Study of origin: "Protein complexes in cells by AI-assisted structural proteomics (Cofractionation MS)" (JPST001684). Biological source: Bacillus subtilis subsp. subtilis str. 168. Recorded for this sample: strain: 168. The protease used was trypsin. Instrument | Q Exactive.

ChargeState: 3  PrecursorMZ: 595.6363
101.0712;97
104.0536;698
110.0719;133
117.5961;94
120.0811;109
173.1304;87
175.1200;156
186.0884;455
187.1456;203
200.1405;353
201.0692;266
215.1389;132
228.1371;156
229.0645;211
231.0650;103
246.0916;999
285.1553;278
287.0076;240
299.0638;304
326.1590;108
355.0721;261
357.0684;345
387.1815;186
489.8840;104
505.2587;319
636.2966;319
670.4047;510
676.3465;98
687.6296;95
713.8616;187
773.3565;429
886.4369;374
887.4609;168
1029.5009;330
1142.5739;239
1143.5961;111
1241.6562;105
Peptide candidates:
1) MNIGQVLE[+14.0157]LHMGMAAR | 90%
Modifications: methylation on E8
Elemental formula: C75H129N23O21S3
Theoretical neutral mass: 1783.8896 Da
Share of listed intensity explained: 65%
Bonds covered: 10 of 15
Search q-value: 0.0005
Protein match: DNA-directed RNA polymerase subunit beta (rpoB, P37870)
Measured neutral mass: 1783.887 Da
Marked peaks:
175.1200 y(1)
505.2587 y(5)
636.2966 y(6)
773.3565 y(7)
387.1815 y(7)++
886.4369 y(8)
1029.5009 y(9)
1142.5739 y(10)
1241.6562 y(11)
713.8616 y(13)++
246.0916 b(2)
676.3465 y(12)-H2O++
229.0645 b(2)-NH3
186.0884 int. GQ
200.1405 int. NI-CO
228.1371 int. NI
285.1553 int. NIG
101.0712 imm(Q)
104.0536 imm(M)
110.0719 imm(H)